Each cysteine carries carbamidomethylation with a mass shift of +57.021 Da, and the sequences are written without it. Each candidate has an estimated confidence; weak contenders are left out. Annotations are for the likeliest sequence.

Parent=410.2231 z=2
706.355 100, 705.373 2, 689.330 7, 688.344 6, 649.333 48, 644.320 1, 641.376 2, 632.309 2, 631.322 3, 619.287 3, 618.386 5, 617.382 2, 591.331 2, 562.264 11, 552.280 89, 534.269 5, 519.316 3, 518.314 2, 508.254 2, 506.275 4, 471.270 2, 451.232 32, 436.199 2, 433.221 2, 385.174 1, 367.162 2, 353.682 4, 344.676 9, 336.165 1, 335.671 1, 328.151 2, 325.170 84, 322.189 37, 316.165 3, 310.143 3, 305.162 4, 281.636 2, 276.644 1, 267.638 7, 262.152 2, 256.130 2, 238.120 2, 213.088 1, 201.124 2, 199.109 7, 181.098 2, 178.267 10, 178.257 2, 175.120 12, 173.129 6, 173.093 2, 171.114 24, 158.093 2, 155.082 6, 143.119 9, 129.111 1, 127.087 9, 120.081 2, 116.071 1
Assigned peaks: 706.355 is y6; 552.280 is y4; 325.170 is y5 2+; 649.333 is y5; 322.189 is y2; 451.232 is y3; 171.114 is b2; 175.120 is y1; 143.119 is a2; 344.676 is y6-H2O 2+; 127.087 is internal GP-CO; 267.638 is y4-H2O 2+; 199.109 is internal PT; 689.330 is y6-NH3; 688.344 is y6-H2O; 155.082 is internal GP; 534.269 is y4-H2O; 305.162 is y2-NH3; 353.682 is y6 2+; 631.322 is y5-H2O; 310.143 is internal PTE-H2O; 316.165 is y5-H2O 2+; 158.093 is y1-NH3; 120.081 is immonium F; 181.098 is internal PT-H2O; 632.309 is y5-NH3; 328.151 is internal PTE; 433.221 is y3-H2O; 256.130 is internal GPT; 238.120 is internal GPT-H2O; 385.174 is internal GPTE; 276.644 is y4 2+
Best hit: LGPTEFR (99%)
Molecular formula: C37H58N10O11
Monoisotopic mass: 818.4287 Da
Share of listed intensity explained: 88%
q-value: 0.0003
Protein match: Phosphate regulon transcriptional regulatory protein PhoB (phoB, Q2KCV3)
Precursor neutral mass: 818.432 Da
Order not fixed by the main ion series: none

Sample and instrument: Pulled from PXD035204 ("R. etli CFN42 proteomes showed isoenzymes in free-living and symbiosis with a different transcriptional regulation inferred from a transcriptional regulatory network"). Source organism: Rhizobium etli CFN 42. Conditions of this sample: strain: CFN42; material: bacteroids from root nodules; setting: symbiosis with Phaseolus vulgaris; time: 18 days post-inoculation. Enzyme: trypsin. The instrument was LTQ, and the fragmentation method was HCD.